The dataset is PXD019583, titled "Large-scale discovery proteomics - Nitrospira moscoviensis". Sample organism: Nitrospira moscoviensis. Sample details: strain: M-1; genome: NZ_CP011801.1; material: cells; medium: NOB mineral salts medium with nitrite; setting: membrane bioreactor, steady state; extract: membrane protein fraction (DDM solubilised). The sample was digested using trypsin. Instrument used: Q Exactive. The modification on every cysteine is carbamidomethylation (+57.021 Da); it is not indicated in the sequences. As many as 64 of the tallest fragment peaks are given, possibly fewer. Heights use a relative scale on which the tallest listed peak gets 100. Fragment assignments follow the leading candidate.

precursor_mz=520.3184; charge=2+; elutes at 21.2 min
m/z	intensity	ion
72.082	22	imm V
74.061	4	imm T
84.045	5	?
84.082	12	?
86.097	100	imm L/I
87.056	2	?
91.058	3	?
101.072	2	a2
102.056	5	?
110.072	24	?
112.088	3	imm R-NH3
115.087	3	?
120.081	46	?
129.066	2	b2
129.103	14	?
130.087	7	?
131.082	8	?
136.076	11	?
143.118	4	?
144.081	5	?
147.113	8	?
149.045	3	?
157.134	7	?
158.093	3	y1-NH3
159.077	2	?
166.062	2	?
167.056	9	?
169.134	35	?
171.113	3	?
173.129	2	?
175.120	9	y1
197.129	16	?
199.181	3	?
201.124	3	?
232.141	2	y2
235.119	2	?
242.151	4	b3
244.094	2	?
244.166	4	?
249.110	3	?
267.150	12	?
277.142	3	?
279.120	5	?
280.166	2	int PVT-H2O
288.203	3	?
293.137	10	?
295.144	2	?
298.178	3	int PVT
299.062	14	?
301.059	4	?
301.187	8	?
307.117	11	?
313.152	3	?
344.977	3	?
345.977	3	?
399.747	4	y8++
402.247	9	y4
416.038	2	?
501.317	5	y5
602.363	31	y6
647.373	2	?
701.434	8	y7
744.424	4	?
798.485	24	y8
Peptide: AGIPVTVGIGR, firm, 99%
Mods: none
Formula: C46H82N14O13
Calculated monoisotopic mass: 1038.6186 Da
Precursor error: +3.5 ppm
Matched intensity: 41%
Backbone bonds with an ion: 8 of 10
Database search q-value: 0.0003
From protein: Riboflavin biosynthesis protein RibD (ribD, A0A0K2GFG4)